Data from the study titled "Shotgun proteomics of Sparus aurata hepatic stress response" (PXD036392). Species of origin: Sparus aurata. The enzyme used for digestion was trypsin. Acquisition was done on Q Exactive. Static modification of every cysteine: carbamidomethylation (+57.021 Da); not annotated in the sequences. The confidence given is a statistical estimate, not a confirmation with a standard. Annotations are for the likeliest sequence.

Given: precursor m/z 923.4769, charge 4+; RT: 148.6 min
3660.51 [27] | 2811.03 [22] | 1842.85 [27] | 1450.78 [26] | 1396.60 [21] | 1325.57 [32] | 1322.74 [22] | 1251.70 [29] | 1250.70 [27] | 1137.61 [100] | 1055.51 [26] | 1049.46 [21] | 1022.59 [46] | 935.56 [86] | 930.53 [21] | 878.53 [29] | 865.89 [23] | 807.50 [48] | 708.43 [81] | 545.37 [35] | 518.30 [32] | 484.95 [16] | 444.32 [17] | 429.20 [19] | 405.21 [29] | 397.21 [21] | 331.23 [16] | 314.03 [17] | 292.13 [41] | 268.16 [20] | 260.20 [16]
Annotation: 1137.61 y11; 935.56 y9; 708.43 y6; 807.50 y7; 1022.59 y10; 292.13 internal-YQ; 545.37 y5; 518.30 b4; 405.21 internal-IYQ; 1251.70 y12 iso1; 878.53 y8; 1842.85 b15; 1250.70 y12; 1055.51 b18-H2O²⁺; 1450.78 y14; 930.53 b8; 429.20 internal-EAID; 444.32 y4; 331.23 y3; 260.20 y2
Ranked matches:
* LIYQLADLMEEHQEELATIEAIDSGAVYTLALK (fairly confident, 90%)
Chemical formula: C165H264N38O55S | Theoretical neutral mass: 3689.8750 Da | Precursor error: +0.9 ppm | Bond coverage: 15 of 32 | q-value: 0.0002 | Taxon: Sparus aurata | Order not shown by the fragments: L1-Q4, L5-L8, M9-E15, L16-I19, E20-A21, L32-K33